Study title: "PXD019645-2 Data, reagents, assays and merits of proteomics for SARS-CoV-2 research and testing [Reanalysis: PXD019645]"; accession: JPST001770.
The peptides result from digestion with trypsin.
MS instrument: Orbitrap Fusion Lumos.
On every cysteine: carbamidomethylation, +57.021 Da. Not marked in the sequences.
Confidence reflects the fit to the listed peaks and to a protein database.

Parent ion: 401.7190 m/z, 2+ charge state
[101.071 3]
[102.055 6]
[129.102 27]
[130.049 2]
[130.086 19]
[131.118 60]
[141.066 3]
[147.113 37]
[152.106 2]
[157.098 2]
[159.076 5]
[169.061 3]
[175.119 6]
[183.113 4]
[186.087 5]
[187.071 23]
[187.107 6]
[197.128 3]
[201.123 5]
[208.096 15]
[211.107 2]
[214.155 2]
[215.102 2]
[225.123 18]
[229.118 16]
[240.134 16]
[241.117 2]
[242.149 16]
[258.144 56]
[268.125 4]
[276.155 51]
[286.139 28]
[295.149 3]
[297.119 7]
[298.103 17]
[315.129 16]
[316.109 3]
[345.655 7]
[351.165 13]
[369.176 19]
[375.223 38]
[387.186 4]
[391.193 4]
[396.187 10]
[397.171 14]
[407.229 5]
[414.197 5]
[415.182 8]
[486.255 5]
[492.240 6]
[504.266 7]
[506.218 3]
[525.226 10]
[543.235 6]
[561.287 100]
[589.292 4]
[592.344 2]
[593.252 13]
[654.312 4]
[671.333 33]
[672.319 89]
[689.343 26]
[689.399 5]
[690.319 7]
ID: LQGEVEK
Match confidence: firm
Other contenders: nothing close
Modified residues: none
Elemental formula: C34H59N9O13
Precursor mass error: +0.3 ppm
Bonds covered: 6 of 6
Ion assignments:
| m/z | ion |
|---|---|
| 147.113 | y1 |
| 276.155 | y2 |
| 375.223 | y3 |
| 504.266 | y4 |
| 561.287 | y5 |
| 689.343 | y6 |
| 242.149 | b2 |
| 129.102 | y1-H2O |
| 130.086 | y1-NH3 |
| 258.144 | y2-H2O |
| 486.255 | y4-H2O |
| 671.333 | y6-H2O |
| 672.319 | y6-NH3 |
| 225.123 | b2-NH3 |
| 214.155 | a2 |
| 159.076 | internal GE-CO |
| 169.061 | internal GE-H2O |
| 186.087 | internal QG |
| 187.071 | internal GE |
| 201.123 | internal EV-CO |
| 211.107 | internal EV-H2O |
| 229.118 | internal EV |
| 286.139 | internal GEV |
| 297.119 | internal QGE-H2O |
| 315.129 | internal QGE |
| 414.197 | internal QGEV |
| 415.182 | internal GEVE |
| 101.071 | imm. Q |
| 102.055 | imm. E |